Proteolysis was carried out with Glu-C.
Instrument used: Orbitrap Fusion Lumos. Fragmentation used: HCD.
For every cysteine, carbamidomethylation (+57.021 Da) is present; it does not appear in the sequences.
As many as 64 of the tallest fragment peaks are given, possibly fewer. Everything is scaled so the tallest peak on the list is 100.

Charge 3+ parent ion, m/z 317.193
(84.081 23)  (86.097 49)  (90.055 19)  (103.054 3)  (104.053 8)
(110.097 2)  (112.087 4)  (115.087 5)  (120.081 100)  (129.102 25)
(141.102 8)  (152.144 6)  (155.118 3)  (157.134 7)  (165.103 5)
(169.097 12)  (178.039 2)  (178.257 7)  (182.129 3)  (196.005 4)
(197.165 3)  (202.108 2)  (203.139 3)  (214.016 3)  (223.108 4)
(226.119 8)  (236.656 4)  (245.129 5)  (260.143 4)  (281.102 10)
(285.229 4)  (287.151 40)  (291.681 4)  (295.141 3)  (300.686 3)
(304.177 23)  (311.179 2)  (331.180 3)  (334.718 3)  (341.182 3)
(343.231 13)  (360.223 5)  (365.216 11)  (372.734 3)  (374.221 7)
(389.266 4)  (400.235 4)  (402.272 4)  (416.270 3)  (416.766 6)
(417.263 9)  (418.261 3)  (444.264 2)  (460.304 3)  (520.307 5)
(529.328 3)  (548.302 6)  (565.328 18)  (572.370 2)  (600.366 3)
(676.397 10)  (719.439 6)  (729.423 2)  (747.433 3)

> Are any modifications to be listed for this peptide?
The answer is no.

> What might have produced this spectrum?
FRIMKALA (high)

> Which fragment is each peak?
mz,ion
90.055,y1 +A
203.139,y2 +L
402.272,y4 +KA
304.177,b2 +FR
417.263,b3 +I
548.302,b4 +M
676.397,b5 +K
747.433,b6 +A
374.221,b6(2+)
287.151,b2-17
400.235,b3-17
729.423,b6-18
365.216,b6-18(2+)
389.266,a3
520.307,a4
719.439,a6
260.143,internal-MK
331.180,internal-MKA
444.264,internal-IMKA
529.328,internal-RIMK
84.081,imm. K-17
86.097,imm. L/I
104.053,imm. M
112.087,imm. R-17
120.081,imm. F